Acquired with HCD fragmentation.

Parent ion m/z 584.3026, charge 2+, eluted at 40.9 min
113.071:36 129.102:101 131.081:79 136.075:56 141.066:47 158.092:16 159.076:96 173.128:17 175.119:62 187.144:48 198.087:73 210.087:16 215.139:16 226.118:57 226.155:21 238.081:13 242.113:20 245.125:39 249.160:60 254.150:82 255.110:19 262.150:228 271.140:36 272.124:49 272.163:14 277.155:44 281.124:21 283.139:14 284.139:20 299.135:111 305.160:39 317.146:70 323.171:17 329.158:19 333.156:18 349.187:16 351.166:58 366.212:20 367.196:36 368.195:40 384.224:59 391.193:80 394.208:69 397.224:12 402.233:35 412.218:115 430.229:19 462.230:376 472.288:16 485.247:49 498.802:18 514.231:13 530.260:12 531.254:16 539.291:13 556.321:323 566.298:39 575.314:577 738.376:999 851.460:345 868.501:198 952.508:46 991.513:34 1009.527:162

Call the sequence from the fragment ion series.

The precursor has m/z 584.3026 and charge 2+, which gives a neutral mass of 1166.591 Da.

y ladder, read from the C-terminal end, beginning with water plus a proton (19.018):
y1 175.119: +156.101 = R
y2 262.150: +87.031 = S
y3 391.193: +129.043 = E
y4 462.230: +71.037 = A
y5 575.314: +113.084 = L/I
y6 738.376: +163.062 = Y
y7 851.460: +113.084 = L/I
y8 952.508: +101.048 = T
y9 1009.527: +57.019 = G
Last y ion to MH+: 158.07 = a gap that fits A + S, or G + T (order open)

The b series is read from the N-terminus and starts from a proton (1.007):
b2 159.076: +158.069 = a gap that fits A + S, or G + T (order open)
b4 317.146: +158.070 = a gap that fits A + S, or G + T (order open)
b5 430.229: +113.083 = L/I

So far the sequence reads (158.069 Da)GTLYLAESR, with masses in place of the unread parts. Each L may be isoleucine.

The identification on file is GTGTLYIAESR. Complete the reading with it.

158.069 Da is GT, whose residues add up to 158.069.
Whole peptide: calculated 1166.593 Da, measured 1166.591.

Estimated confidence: 99%
Annotation: a2 at 131.081 | imm Y at 136.075 | b2-H2O at 141.066 | y1-NH3 at 158.092 | b2 at 159.076 | y1 at 175.119 | int(TL-CO) at 187.144 | b3-H2O at 198.087 | int(TL) at 215.139 | y2-NH3 at 245.125 | int(LY-CO) at 249.160 | y2 at 262.150 | int(LY) at 277.155 | b4-H2O at 299.135 | b4 at 317.146 | y3 at 391.193 | a5 at 402.233 | b5-H2O at 412.218 | b5 at 430.229 | y4 at 462.230 | y5 at 575.314 | y6 at 738.376 | y7 at 851.460 | y8 at 952.508 | y9-H2O at 991.513 | y9 at 1009.527